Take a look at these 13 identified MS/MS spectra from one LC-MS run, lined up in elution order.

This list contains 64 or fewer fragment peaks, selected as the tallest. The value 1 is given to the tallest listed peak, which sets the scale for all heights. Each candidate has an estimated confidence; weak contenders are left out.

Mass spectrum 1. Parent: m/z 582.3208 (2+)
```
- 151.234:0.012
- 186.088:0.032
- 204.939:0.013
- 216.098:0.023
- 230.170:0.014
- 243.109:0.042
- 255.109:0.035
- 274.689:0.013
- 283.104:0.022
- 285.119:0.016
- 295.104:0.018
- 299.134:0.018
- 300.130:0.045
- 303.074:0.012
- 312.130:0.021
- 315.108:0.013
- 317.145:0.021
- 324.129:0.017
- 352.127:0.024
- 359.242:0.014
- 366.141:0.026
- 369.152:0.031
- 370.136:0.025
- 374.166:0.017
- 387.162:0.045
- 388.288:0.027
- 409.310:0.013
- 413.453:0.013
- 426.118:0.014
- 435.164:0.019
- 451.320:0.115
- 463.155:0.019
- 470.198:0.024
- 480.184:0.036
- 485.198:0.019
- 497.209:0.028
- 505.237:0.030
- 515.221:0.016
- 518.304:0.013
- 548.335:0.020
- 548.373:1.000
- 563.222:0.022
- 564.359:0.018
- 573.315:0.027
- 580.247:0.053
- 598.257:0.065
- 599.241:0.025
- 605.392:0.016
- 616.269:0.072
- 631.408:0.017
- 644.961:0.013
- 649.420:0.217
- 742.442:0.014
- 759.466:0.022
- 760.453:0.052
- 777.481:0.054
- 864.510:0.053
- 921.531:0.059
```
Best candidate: GGQGSQTPK(+304.21)
Confidence: firm
Could also be: -
Calculated mass: 1162.6267 Da; Error: +0.3 ppm; Order not shown by the fragments: G1-Q3
Annotation: [(186.088, "internal GQ"), (216.098, "internal SQ"), (243.109, "b3"), (283.104, "b4-NH3"), (299.134, "internal SQT-H2O"), (300.130, "b4"), (317.145, "internal SQT"), (369.152, "b5-H2O"), (370.136, "b5-NH3"), (374.166, "internal GSQT"), (387.162, "b5"), (451.320, "y1"), (497.209, "b6-H2O"), (515.221, "b6"), (548.373, "y2"), (573.315, "parent-H2O²⁺"), (598.257, "b7-H2O"), (599.241, "b7-NH3"), (616.269, "b7"), (631.408, "y3-H2O"), (649.420, "y3"), (759.466, "y4-H2O"), (760.453, "y4-NH3"), (777.481, "y4"), (864.510, "y5"), (921.531, "y6")]

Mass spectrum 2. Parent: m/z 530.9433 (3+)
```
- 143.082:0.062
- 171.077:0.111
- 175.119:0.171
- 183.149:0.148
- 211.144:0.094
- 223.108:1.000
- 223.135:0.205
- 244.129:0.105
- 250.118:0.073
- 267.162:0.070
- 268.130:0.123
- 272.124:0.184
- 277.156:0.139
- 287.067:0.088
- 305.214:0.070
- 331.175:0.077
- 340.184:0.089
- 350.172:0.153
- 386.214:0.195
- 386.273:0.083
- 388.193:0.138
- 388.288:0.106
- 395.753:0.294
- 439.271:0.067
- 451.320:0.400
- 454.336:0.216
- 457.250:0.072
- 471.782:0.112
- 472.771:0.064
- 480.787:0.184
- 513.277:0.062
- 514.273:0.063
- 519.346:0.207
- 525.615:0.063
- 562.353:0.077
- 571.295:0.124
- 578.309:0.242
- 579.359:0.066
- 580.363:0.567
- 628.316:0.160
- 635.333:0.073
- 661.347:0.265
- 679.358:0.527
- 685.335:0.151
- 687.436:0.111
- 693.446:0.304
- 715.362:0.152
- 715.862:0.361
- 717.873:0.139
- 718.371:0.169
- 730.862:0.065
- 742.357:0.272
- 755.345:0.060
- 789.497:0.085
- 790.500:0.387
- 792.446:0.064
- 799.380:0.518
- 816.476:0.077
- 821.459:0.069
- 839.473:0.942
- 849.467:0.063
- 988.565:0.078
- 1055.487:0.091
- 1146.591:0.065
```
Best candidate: (+304.21)-GSETLGGGGGGAAGT(-18.01)R
Confidence: good
Could also be: -
Calculated mass: 1589.8082 Da; Error: -0.1 ppm; Order not shown by the fragments: G1-E3, A13-T15
Annotation: [(175.119, "y1"), (305.214, "intact tag"), (386.214, "y4"), (457.250, "y5"), (514.273, "y6"), (571.295, "y7"), (578.309, "b3"), (628.316, "y8"), (661.347, "b4-H2O"), (679.358, "b4"), (685.335, "y9"), (742.357, "y10"), (792.446, "b5"), (799.380, "y11"), (849.467, "b6")]

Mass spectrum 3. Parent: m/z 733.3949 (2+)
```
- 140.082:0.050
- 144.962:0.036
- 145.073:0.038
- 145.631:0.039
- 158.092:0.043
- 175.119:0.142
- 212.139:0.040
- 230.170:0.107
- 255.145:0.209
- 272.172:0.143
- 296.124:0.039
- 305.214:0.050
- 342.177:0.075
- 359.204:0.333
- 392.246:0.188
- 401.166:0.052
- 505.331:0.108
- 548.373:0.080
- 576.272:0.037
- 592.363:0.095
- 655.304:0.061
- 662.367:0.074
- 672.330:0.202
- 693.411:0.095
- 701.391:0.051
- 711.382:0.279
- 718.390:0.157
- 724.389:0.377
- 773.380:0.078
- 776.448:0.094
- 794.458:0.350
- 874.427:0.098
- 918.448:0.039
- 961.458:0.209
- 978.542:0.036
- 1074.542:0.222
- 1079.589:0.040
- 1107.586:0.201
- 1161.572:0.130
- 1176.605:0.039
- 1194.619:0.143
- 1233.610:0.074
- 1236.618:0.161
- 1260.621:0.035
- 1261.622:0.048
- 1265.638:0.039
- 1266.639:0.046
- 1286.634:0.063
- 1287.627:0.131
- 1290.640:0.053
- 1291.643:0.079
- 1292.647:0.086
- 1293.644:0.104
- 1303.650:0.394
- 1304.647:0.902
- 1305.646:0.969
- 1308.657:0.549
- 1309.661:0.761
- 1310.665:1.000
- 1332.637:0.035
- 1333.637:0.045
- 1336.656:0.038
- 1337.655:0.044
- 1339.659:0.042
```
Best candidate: (+304.21)-SLSTTPSESPR
Confidence: firm
Could also be: -
Calculated mass: 1464.7745 Da; Error: +0.5 ppm; Order not shown by the fragments: P6-S7
Annotation: [(158.092, "y1-NH3"), (175.119, "y1"), (255.145, "y2-NH3"), (272.172, "y2"), (305.214, "intact tag"), (342.177, "y3-NH3"), (359.204, "y3"), (392.246, "b1"), (401.166, "internal PSES"), (505.331, "b2"), (592.363, "b3"), (655.304, "y6-NH3"), (672.330, "y6"), (693.411, "b4"), (724.389, "parent-H2O²⁺"), (773.380, "y7"), (776.448, "b5-H2O"), (794.458, "b5"), (874.427, "y8"), (961.458, "y9"), (978.542, "b7"), (1074.542, "y10"), (1079.589, "a8"), (1107.586, "b8"), (1176.605, "b9-H2O"), (1194.619, "b9")]

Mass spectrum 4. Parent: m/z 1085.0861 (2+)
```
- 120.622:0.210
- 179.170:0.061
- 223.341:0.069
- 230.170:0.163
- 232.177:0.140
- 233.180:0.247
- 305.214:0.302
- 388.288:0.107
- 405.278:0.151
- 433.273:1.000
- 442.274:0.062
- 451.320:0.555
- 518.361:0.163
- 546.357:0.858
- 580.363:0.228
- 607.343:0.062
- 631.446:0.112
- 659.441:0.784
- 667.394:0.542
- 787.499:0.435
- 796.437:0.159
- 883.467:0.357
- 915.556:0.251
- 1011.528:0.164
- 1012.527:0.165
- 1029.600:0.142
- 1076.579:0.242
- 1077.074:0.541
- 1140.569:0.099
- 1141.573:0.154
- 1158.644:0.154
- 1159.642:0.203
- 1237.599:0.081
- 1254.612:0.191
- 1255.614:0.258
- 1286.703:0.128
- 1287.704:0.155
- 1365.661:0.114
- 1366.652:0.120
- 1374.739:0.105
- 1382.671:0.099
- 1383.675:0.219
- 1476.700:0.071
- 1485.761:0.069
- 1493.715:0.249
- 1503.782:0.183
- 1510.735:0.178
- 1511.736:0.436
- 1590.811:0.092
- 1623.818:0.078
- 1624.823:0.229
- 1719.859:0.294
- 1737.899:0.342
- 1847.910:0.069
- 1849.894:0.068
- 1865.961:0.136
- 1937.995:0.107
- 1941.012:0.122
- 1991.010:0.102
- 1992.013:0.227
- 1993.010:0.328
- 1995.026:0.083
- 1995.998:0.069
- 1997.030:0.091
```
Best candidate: (+304.21)-QLIQQNEQSESEK(+304.21)
Confidence: firm
Could also be: -
Calculated mass: 2168.1570 Da; Error: +0.3 ppm; Order not shown by the fragments: none
Annotation: [(305.214, "intact tag"), (405.278, "a1"), (433.273, "b1"), (451.320, "y1"), (518.361, "a2"), (546.357, "b2"), (580.363, "y2"), (631.446, "a3"), (659.441, "b3"), (667.394, "y3"), (787.499, "b4"), (796.437, "y4"), (883.467, "y5"), (915.556, "b5"), (1011.528, "y6"), (1012.527, "y6 M+1"), (1029.600, "b6"), (1076.579, "parent-NH3²⁺"), (1077.074, "parent-NH3²⁺ M+1"), (1140.569, "y7"), (1158.644, "b7"), (1159.642, "b7 M+1"), (1254.612, "y8"), (1255.614, "y8 M+1"), (1286.703, "b8"), (1287.704, "b8 M+1"), (1382.671, "y9"), (1485.761, "b10-NH3"), (1493.715, "y10-NH3"), (1510.735, "y10"), (1623.818, "y11"), (1719.859, "y12-NH3")]

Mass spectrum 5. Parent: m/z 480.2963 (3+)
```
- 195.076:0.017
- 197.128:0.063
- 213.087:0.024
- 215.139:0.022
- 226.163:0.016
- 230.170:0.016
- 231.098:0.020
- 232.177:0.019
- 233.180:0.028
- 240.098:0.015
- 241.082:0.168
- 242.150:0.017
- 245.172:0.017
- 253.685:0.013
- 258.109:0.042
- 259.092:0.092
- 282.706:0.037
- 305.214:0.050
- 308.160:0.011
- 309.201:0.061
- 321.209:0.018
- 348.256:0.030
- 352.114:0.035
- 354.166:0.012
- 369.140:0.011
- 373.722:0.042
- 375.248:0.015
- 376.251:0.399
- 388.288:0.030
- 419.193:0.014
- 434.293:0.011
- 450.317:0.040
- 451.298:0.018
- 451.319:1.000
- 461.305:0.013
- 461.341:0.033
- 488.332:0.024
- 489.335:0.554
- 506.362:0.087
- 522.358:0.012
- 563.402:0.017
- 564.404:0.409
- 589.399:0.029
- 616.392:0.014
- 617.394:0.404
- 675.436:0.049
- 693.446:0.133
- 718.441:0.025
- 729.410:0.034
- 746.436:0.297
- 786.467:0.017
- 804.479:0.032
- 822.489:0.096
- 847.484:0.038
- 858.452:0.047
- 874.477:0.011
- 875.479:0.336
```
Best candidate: (+304.21)-ALQEEIK(+304.21)
Confidence: good
Could also be: -
Calculated mass: 1437.8688 Da; Error: -1.2 ppm; Order not shown by the fragments: none
Annotation: [(226.163, "y1²⁺"), (231.098, "internal EE-CO"), (240.098, "internal QE-H2O"), (241.082, "internal EE-H2O"), (242.150, "internal LQ"), (258.109, "internal QE"), (259.092, "internal EE"), (282.706, "y2²⁺"), (305.214, "intact tag"), (348.256, "a1"), (376.251, "b1"), (434.293, "y1-NH3"), (451.319, "y1"), (461.341, "a2"), (489.335, "b2"), (564.404, "y2"), (589.399, "a3"), (617.394, "b3"), (675.436, "y3-H2O"), (693.446, "y3"), (718.441, "a4"), (729.410, "b4-NH3"), (746.436, "b4"), (804.479, "y4-H2O"), (822.489, "y4"), (847.484, "a5"), (858.452, "b5-NH3"), (875.479, "b5")]

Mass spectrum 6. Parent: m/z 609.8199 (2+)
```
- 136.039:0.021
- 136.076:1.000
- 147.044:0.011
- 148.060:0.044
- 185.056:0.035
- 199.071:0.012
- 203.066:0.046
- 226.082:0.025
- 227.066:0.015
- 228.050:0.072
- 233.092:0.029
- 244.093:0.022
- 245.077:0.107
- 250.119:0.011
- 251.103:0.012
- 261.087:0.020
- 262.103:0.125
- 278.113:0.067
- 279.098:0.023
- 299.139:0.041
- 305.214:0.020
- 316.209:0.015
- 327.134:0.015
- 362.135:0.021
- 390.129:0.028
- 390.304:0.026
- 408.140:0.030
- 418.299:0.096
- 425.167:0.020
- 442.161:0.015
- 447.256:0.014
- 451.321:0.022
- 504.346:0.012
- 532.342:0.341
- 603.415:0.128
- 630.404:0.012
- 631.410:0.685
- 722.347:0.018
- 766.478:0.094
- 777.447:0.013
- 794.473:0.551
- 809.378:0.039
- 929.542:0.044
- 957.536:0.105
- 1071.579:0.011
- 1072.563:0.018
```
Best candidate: (+304.21)-INVYYNE
Confidence: firm
Could also be: -
Calculated mass: 1217.6253 Da; Error: -0.0 ppm; Order not shown by the fragments: none
Annotation: [(136.076, "imm Y"), (148.060, "y1"), (244.093, "y2-H2O"), (245.077, "y2-NH3"), (250.119, "internal YN-CO"), (262.103, "y2"), (278.113, "internal YN"), (299.139, "internal YY-CO"), (305.214, "intact tag"), (327.134, "internal YY"), (390.304, "a1"), (408.140, "y3-NH3"), (418.299, "b1"), (425.167, "y3"), (504.346, "a2"), (532.342, "b2"), (603.415, "a3"), (631.410, "b3"), (766.478, "a4"), (777.447, "b4-NH3"), (794.473, "b4"), (929.542, "a5"), (957.536, "b5"), (1071.579, "b6")]

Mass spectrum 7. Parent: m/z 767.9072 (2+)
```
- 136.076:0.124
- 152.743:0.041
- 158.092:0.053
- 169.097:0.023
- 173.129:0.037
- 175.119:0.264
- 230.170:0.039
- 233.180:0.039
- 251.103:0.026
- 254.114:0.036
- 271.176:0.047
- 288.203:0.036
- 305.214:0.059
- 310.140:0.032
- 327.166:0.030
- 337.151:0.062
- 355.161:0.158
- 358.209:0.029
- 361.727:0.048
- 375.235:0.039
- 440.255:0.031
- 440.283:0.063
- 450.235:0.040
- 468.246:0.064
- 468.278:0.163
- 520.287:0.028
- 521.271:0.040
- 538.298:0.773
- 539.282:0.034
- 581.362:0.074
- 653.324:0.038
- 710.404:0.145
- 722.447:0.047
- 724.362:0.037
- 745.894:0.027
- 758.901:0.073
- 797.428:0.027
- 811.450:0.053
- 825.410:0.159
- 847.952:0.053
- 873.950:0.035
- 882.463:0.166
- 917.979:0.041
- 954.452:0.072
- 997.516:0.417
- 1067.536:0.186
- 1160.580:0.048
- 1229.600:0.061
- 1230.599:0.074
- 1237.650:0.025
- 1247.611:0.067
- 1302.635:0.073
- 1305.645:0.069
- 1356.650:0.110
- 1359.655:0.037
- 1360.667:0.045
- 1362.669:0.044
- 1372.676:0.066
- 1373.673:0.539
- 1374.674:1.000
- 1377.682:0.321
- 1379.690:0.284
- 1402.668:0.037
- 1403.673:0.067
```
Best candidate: (+304.21)-YLETADYSIR
Confidence: firm
Could also be: -
Calculated mass: 1533.8000 Da; Error: -0.1 ppm; Order not shown by the fragments: none
Annotation: [(136.076, "imm Y"), (158.092, "y1-NH3"), (175.119, "y1"), (251.103, "internal YS"), (271.176, "y2-NH3"), (288.203, "y2"), (305.214, "intact tag"), (327.166, "y5²⁺"), (358.209, "y3-NH3"), (375.235, "y3"), (440.283, "a1"), (468.278, "b1"), (520.287, "y4-H2O"), (521.271, "y4-NH3"), (538.298, "y4"), (581.362, "b2"), (653.324, "y5"), (710.404, "b3"), (724.362, "y6"), (758.901, "parent-H2O²⁺"), (811.450, "b4"), (825.410, "y7"), (954.452, "y8"), (997.516, "b6"), (1067.536, "y9"), (1160.580, "b7"), (1229.600, "b8-H2O"), (1230.599, "b8-H2O M+1"), (1247.611, "b8")]

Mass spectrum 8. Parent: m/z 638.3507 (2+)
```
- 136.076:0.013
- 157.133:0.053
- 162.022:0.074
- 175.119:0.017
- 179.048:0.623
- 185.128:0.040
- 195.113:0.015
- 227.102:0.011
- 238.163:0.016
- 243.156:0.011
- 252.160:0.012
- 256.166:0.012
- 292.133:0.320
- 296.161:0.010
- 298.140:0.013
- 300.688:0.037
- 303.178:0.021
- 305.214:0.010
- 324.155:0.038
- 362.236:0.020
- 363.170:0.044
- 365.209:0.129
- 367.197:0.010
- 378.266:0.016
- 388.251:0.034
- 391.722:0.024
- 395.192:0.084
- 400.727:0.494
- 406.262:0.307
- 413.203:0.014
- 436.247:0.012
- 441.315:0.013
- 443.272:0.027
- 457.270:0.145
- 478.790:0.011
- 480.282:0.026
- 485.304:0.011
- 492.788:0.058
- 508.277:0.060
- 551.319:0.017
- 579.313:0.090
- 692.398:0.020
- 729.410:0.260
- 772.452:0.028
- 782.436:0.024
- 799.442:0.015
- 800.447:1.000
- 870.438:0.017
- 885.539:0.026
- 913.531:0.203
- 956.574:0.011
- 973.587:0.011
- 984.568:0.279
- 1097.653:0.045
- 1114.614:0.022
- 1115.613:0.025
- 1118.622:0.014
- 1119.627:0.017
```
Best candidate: (+304.21)-TPPEAIALC(+57.02)
Confidence: firm
Could also be: -
Calculated mass: 1274.6865 Da; Error: +0.3 ppm; Order not shown by the fragments: P2-E4
Annotation: [(157.133, "internal AI-CO"), (179.048, "y1"), (185.128, "internal AI"), (195.113, "internal PP"), (227.102, "internal PE"), (256.166, "internal AIA"), (292.133, "y2"), (298.140, "internal PEA"), (305.214, "intact tag"), (324.155, "internal PPE"), (363.170, "y3"), (378.266, "a1"), (395.192, "internal PPEA"), (406.262, "b1"), (485.304, "b2-H2O"), (508.277, "internal PPEAI"), (579.313, "internal PPEAIA"), (729.410, "b4"), (772.452, "a5"), (782.436, "b5-H2O"), (800.447, "b5"), (870.438, "y8"), (885.539, "a6"), (913.531, "b6"), (956.574, "a7"), (984.568, "b7"), (1097.653, "b8")]

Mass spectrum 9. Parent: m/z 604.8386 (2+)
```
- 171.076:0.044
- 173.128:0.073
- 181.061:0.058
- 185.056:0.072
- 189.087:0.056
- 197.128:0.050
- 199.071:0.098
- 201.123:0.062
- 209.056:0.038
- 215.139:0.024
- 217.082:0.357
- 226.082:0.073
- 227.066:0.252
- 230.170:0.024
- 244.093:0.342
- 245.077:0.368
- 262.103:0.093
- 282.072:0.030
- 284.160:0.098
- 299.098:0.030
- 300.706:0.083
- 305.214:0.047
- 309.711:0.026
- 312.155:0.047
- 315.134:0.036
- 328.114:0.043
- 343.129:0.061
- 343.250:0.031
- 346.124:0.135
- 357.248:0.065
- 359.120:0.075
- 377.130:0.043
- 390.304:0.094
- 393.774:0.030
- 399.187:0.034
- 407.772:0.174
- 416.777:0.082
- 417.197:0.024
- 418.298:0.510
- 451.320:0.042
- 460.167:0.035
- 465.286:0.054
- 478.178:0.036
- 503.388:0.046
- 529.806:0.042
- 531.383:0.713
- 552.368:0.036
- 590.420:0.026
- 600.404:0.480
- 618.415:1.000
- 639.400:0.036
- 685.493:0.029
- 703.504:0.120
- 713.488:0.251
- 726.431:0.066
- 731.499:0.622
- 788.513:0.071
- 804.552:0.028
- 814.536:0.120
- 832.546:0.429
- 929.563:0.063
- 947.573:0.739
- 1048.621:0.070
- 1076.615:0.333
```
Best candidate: (+304.21)-LISLTDEN
Confidence: firm
Could also be: -
Calculated mass: 1207.6621 Da; Error: +0.5 ppm; Order not shown by the fragments: none
Annotation: [(173.128, "internal IS-CO"), (189.087, "internal TD-CO"), (197.128, "internal LT-H2O"), (199.071, "internal TD-H2O"), (201.123, "internal IS"), (215.139, "internal LT"), (217.082, "internal TD"), (244.093, "y2-H2O"), (245.077, "y2-NH3"), (262.103, "y2"), (305.214, "intact tag"), (328.114, "internal TDE-H2O"), (346.124, "internal TDE"), (359.120, "y3-H2O"), (377.130, "y3"), (390.304, "a1"), (417.197, "internal SLTD"), (418.298, "b1"), (460.167, "y4-H2O"), (478.178, "y4"), (503.388, "a2"), (531.383, "b2"), (590.420, "a3"), (600.404, "b3-H2O"), (618.415, "b3"), (703.504, "a4"), (713.488, "b4-H2O"), (731.499, "b4"), (804.552, "a5"), (814.536, "b5-H2O"), (832.546, "b5"), (929.563, "b6-H2O"), (947.573, "b6"), (1048.621, "a7"), (1076.615, "b7")]

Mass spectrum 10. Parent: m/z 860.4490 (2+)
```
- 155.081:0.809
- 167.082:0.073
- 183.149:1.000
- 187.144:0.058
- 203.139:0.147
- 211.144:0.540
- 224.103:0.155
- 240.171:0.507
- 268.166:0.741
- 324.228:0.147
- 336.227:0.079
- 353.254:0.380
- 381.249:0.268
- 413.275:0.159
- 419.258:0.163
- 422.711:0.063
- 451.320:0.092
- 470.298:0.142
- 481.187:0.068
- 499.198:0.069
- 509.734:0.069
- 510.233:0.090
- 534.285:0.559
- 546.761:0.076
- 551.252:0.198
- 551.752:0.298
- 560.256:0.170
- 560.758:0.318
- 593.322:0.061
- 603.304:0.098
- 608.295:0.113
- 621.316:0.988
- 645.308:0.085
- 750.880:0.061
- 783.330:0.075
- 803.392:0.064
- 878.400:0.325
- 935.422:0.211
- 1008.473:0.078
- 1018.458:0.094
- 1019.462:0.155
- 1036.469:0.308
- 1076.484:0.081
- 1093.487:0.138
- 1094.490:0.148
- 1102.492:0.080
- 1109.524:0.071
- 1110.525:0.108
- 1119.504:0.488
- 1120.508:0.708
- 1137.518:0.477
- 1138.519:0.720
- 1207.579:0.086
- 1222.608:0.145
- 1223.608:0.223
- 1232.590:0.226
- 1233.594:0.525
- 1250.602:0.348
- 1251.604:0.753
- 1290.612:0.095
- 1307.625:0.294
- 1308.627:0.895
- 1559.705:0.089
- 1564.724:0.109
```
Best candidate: (+304.21)-NDSPC(+57.02)GTTIGPILA
Confidence: firm
Could also be: -
Calculated mass: 1718.8834 Da; Error: +0.0 ppm; Order not shown by the fragments: P4-C5, P11-I12, L13-A14
Annotation: [(203.139, "y2"), (268.166, "internal IGP"), (324.228, "internal PIL"), (381.249, "internal IGPI"), (413.275, "y4"), (419.258, "b1"), (470.298, "y5"), (534.285, "b2"), (593.322, "a3"), (603.304, "b3-H2O"), (621.316, "b3"), (878.400, "b5"), (935.422, "b6"), (1008.473, "a7"), (1018.458, "b7-H2O"), (1036.469, "b7"), (1109.524, "a8"), (1119.504, "b8-H2O"), (1137.518, "b8"), (1222.608, "a9"), (1232.590, "b9-H2O"), (1250.602, "b9"), (1307.625, "b10")]

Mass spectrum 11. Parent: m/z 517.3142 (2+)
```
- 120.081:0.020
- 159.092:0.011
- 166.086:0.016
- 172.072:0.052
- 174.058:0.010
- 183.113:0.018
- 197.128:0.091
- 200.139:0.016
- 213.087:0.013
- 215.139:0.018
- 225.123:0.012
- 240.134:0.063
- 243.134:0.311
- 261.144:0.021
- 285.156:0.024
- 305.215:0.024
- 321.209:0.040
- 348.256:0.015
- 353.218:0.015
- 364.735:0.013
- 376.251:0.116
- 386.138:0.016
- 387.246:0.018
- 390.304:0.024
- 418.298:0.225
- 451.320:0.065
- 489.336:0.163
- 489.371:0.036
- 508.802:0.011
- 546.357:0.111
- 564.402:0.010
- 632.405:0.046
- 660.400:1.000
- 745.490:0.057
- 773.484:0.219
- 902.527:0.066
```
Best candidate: (+304.21)-AIGNIEL
Confidence: firm
Could also be: -
Calculated mass: 1032.6140 Da; Error: -0.1 ppm; Order not shown by the fragments: none
Annotation: [(172.072, "internal GN"), (243.134, "y2-H2O"), (261.144, "y2"), (285.156, "internal IGN"), (305.215, "intact tag"), (348.256, "a1"), (376.251, "b1"), (489.336, "b2"), (508.802, "parent-NH3²⁺"), (546.357, "b3"), (632.405, "a4"), (660.400, "b4"), (745.490, "a5"), (773.484, "b5"), (902.527, "b6")]

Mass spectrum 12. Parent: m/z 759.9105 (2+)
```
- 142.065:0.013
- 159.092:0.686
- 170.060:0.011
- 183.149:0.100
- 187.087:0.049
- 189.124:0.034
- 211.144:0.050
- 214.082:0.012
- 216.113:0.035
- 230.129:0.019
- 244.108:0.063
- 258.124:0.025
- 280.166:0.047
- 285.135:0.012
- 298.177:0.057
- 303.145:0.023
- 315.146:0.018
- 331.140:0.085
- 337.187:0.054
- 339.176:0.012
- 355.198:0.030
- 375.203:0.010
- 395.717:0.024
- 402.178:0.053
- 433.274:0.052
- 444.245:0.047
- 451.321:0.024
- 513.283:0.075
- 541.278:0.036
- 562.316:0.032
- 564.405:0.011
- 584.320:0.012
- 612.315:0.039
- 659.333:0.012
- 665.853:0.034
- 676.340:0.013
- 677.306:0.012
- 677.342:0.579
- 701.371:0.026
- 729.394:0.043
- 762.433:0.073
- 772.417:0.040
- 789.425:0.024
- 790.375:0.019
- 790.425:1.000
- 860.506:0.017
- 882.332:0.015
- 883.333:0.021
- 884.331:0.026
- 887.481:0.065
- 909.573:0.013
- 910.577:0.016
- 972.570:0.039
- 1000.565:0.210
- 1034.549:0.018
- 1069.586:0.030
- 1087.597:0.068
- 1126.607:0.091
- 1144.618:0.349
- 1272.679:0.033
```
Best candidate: (+304.21)-QEDIPISGWAV
Confidence: firm
Could also be: -
Calculated mass: 1517.8050 Da; Error: +0.9 ppm; Order not shown by the fragments: A10-V11
Annotation: [(159.092, "imm W"), (183.149, "internal IP-CO"), (189.124, "y2"), (211.144, "internal IP"), (216.113, "internal GW-CO"), (230.129, "internal WA-CO"), (244.108, "internal GW"), (258.124, "internal WA"), (280.166, "internal PIS-H2O"), (298.177, "internal PIS"), (315.146, "internal GWA"), (331.140, "internal SGW"), (355.198, "internal PISG"), (375.203, "y3"), (402.178, "internal SGWA"), (433.274, "b1"), (541.278, "internal PISGW"), (562.316, "b2"), (612.315, "internal PISGWA"), (659.333, "b3-H2O"), (677.342, "b3"), (729.394, "y7"), (762.433, "a4"), (772.417, "b4-H2O"), (790.425, "b4"), (887.481, "b5"), (972.570, "a6"), (1000.565, "b6"), (1069.586, "b7-H2O"), (1087.597, "b7"), (1126.607, "b8-H2O"), (1144.618, "b8")]

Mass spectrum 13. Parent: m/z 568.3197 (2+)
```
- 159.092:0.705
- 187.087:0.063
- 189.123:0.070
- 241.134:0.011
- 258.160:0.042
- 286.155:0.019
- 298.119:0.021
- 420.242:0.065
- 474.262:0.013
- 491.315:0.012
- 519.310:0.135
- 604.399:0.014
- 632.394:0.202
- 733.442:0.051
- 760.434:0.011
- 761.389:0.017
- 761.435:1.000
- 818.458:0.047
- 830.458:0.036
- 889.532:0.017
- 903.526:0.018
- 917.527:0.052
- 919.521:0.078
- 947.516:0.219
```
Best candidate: (+304.21)-DVLEWVA
Confidence: good
Could also be: -
Calculated mass: 1134.6246 Da; Error: +0.2 ppm; Order not shown by the fragments: V6-A7
Annotation: [(159.092, "imm W"), (189.123, "y2"), (258.160, "internal WV-CO"), (286.155, "internal WV"), (420.242, "b1"), (491.315, "a2"), (519.310, "b2"), (604.399, "a3"), (632.394, "b3"), (733.442, "a4"), (761.435, "b4"), (919.521, "a5"), (947.516, "b5")]

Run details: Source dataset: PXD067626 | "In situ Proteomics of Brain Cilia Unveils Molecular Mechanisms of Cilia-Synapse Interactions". The sample under study is from Mus musculus. Recorded for this sample: extract: streptavidin-enriched biotinylated proteins; fraction: fraction 4. Proteins were digested with trypsin. The peptide ions were fragmented by HCD.